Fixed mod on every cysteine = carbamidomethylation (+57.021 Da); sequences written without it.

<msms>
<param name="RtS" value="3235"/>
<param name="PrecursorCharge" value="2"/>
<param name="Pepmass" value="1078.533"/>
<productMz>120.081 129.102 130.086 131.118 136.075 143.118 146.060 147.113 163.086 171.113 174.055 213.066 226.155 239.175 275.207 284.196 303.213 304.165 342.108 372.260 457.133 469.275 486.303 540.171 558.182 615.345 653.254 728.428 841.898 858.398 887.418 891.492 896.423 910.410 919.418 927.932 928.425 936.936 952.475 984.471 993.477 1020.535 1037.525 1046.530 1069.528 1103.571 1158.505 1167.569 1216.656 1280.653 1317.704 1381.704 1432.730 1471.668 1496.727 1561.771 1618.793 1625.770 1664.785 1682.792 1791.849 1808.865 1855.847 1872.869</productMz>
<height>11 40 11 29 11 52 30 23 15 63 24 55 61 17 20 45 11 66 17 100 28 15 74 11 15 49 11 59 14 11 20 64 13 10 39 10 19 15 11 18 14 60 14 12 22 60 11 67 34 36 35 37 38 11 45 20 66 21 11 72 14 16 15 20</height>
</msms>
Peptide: GIIW(kyn)GEDTLM(ox)EYLENPKK [90%]
Molecular formula: C96H150N22O32S | Intensity explained: 79% | Backbone bonds with an ion: 16 of 17 | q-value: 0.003 | Observed mass: 2155.051 Da | Order taken from the database: G1-I2
Explained peaks: y1-H2O at 129.102 | y1-NH3 at 130.086 | Y immonium at 136.075 | a2 at 143.118 | y1 at 147.113 | b2 at 171.113 | internal-PK at 226.155 | y2 at 275.207 | b3 at 284.196 | internal-IW(kyn) at 304.165 | y3 at 372.260 | y4-NH3 at 469.275 | y4 at 486.303 | y5 at 615.345 | y6 at 728.428 | y14 2+ at 841.898 | b8-H2O at 858.398 | y7 at 891.492 | y15-H2O 2+ at 927.932 | y15-NH3 2+ at 928.425 | y15 2+ at 936.936 | y16-H2O 2+ at 984.471 | y16 2+ at 993.477 | y8 at 1020.535 | prec-CH4SO 2+ at 1046.530 | prec-H2O 2+ at 1069.528 | y9-CH4SO at 1103.571 | y9 at 1167.569 | y10-CH4SO at 1216.656 | y10 at 1280.653 | y11-CH4SO at 1317.704 | y11 at 1381.704 | y12-CH4SO at 1432.730 | y12 at 1496.727 | y13-CH4SO at 1561.771 | y14-CH4SO at 1618.793 | y13 at 1625.770 | y14-H2O at 1664.785 | y14 at 1682.792 | y15-CH4SO at 1808.865 | y15-NH3 at 1855.847 | y15 at 1872.869

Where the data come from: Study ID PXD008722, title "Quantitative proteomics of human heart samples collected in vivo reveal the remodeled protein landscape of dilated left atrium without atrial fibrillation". Organism(s): Homo sapiens. Conditions of this sample: material: right atrium biopsy; clinical group: mitral valve regurgitation; fraction: 11. The protein sample was treated with trypsin for digestion. The peptide ions were fragmented by HCD; the mass spectrometer was Q Exactive.